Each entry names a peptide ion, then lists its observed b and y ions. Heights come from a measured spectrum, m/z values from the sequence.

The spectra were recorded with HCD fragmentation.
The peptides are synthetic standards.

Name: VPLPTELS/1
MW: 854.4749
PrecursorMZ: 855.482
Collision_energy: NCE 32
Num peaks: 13
106.050 3 y1+
197.128 28 b2+
219.134 4 y2+
310.213 11 b3+
348.177 6 y3+
407.265 7 b4+
449.224 4 y4+
508.313 4 b5+
546.277 100 y5+
637.356 19 b6+
659.361 9 y6+
750.440 10 b7+
756.414 13 y7+

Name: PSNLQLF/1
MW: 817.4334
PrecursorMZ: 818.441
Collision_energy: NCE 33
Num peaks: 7
166.086 16 y1+
185.092 9 b2+
299.135 100 b3+
407.229 5 y3+
412.219 70 b4+
540.278 65 b5+
653.362 23 b6+

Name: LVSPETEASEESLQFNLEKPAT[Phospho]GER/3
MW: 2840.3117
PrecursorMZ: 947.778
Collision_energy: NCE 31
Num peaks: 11
175.119 54 y1+
213.160 100 b2+
300.192 38 b3+
361.183 65 y3+
710.287 60 y6+
838.382 36 y7+
1007.960 46 y17++
1043.489 60 b10+
1158.523 46 y20++
1271.571 26 y22++
1315.087 28 y23++

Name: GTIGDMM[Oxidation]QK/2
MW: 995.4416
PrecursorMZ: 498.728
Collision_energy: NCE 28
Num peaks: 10
147.113 3 y1+
159.076 9 b2+
275.171 3 y2+
329.182 2 b4+
419.694 22 y7++
422.207 4 y3+
553.247 13 y4+
668.274 16 y5+
725.296 100 y6+
838.380 22 y7+

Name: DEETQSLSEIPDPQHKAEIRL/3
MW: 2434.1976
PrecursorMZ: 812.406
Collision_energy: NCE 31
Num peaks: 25
245.077 48 b2+
288.203 5 y2+
374.119 26 b3+
401.287 16 y3+
433.764 9 y7++
475.167 14 b4+
530.330 4 y4+
546.320 87 y9++
601.367 14 y5+
603.226 3 b5+
603.833 6 y10++
652.359 100 y11++
690.258 7 b6+
708.902 23 y12++
729.462 8 y6+
773.423 14 y13++
816.939 55 y14++
866.521 11 y7+
873.481 23 y15++
916.997 40 y16++
981.026 14 y17++
1031.550 16 y18++
1091.632 39 y9+
1096.071 5 y19++
1303.712 25 y11+

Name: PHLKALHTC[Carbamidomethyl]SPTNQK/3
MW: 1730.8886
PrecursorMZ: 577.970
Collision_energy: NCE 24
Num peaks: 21
147.113 12 y1+
235.119 85 b2+
348.203 4 b3+
399.243 23 b7++
449.767 15 b8++
468.216 19 y8++
529.782 4 b9++
536.746 8 y9++
573.298 27 b10++
587.315 19 y5+
628.806 8 y11++
672.348 4 b12++
674.347 19 y6+
692.854 38 y12++
729.370 15 b13++
749.396 100 y13++
793.399 23 b14++
797.478 12 b7+
817.925 15 y14++
834.377 19 y7+
935.425 23 y8+

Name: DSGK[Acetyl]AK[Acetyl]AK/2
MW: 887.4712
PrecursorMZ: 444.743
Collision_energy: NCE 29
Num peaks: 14
147.113 18 y1+
203.066 20 b2+
218.150 20 y2+
315.203 12 y5++
343.713 15 y6++
387.229 14 y7++
388.255 32 y3+
430.193 6 b4+
459.293 100 y4+
501.230 1 b5+
629.398 21 y5+
671.336 1 b6+
686.420 67 y6+
773.452 2 y7+

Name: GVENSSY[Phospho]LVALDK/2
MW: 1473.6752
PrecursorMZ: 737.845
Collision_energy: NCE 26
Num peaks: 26
147.113 16 y1+
157.097 67 b2+
262.140 58 y2+
286.140 27 b3+
375.224 45 y3+
400.183 12 b4+
446.261 100 y4+
487.215 14 b5+
494.741 6 y8++
538.257 14 y9++
545.329 31 y5+
574.247 2 b6+
595.279 28 y10++
658.413 28 y6+
659.800 44 y11++
709.334 8 y12++
817.276 2 b7+
901.443 35 y7+
930.360 10 b8+
988.475 71 y8+
1029.429 9 b9+
1075.507 87 y9+
1100.466 7 b10+
1189.550 65 y10+
1213.550 5 b11+
1318.593 13 y11+